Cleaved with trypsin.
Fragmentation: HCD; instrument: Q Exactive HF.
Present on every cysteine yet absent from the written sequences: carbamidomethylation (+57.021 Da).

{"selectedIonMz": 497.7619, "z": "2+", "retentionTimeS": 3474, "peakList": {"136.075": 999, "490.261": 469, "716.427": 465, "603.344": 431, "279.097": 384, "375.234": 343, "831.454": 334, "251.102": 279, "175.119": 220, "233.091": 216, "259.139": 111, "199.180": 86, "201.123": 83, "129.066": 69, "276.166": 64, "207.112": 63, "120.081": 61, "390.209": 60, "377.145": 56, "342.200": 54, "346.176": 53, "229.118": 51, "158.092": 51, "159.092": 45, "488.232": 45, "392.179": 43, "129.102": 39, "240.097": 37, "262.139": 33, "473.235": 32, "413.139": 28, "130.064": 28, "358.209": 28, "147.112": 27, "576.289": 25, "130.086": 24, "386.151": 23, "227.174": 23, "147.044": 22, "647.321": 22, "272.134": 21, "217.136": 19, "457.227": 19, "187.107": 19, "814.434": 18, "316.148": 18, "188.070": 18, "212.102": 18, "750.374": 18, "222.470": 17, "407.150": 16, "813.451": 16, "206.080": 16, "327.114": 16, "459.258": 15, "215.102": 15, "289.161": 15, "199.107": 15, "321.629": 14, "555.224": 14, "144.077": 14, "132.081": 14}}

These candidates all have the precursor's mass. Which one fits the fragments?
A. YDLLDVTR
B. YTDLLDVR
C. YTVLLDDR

YDLLDVTR, choice A. b and y ions that find a matching peak: 9 for A, 2 for B and 2 for C.

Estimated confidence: very high
Assignments:
* 136.075 = immonium Y
* 490.261 = y4
* 716.427 = y6
* 603.344 = y5
* 279.097 = b2
* 375.234 = y3
* 831.454 = y7
* 251.102 = a2
* 175.119 = y1
* 259.139 = y2-NH3
* 199.180 = LL-CO internal
* 201.123 = VT internal
* 276.166 = y2
* 342.200 = DLL internal
* 229.118 = DL internal
* 158.092 = y1-NH3
* 392.179 = b3
* 473.235 = y4-NH3
* 358.209 = y3-NH3
* 227.174 = LL internal
* 457.227 = DLLD internal
* 187.107 = DV-CO internal
* 814.434 = y7-NH3
* 316.148 = DVT internal
* 813.451 = y7-H2O
* 215.102 = DV internal